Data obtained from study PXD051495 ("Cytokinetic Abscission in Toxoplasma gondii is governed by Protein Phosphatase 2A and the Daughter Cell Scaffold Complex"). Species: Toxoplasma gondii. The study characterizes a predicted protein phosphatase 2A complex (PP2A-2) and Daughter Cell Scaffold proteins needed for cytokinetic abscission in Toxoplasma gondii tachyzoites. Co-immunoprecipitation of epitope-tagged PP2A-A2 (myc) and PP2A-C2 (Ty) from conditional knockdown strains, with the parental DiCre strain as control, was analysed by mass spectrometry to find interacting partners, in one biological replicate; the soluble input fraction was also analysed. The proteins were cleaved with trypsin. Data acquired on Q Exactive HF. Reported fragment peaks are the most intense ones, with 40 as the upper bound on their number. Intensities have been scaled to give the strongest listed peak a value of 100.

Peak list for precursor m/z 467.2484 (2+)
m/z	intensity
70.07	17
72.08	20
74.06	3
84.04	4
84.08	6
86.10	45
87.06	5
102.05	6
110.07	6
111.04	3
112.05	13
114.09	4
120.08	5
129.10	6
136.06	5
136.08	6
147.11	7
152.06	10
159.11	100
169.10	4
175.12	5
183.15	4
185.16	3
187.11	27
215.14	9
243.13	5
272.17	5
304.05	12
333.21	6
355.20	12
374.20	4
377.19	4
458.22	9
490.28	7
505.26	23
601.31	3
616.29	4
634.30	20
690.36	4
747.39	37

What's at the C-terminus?
K, that is, lysine.

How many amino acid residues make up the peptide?
The peptide is 9 residues long.

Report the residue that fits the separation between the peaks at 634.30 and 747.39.
Observed 113.09, residue mass 113.08, matched to leucine or isoleucine (L/I).

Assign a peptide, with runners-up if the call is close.
SVLEGDSVK
Probability correct: 98%

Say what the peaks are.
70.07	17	none
72.08	20	imm(V)
74.06	3	none
84.04	4	imm(E-H2O)
84.08	6	imm(K-NH3)
86.10	45	imm(L/I)
87.06	5	none
102.05	6	imm(E)
110.07	6	none
111.04	3	none
112.05	13	none
114.09	4	none
120.08	5	none
129.10	6	y1-H2O
136.06	5	none
136.08	6	none
147.11	7	y1
152.06	10	none
159.11	100	a2
169.10	4	b2-H2O
175.12	5	none
183.15	4	none
185.16	3	none
187.11	27	b2
215.14	9	internal LE-CO
243.13	5	internal LE
272.17	5	none
304.05	12	none
333.21	6	y3
355.20	12	none
374.20	4	y7++
377.19	4	none
458.22	9	none
490.28	7	none
505.26	23	y5
601.31	3	none
616.29	4	y6-H2O
634.30	20	y6
690.36	4	none
747.39	37	y7

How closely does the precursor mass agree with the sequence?
Theoretical m/z 467.2480; mass error +0.8 ppm.

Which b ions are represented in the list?
b2.

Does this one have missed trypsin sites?
No missed cleavages.

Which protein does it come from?
ATP synthase subunit alpha (TGME49_204400, S8F8X7), residues 132 to 140.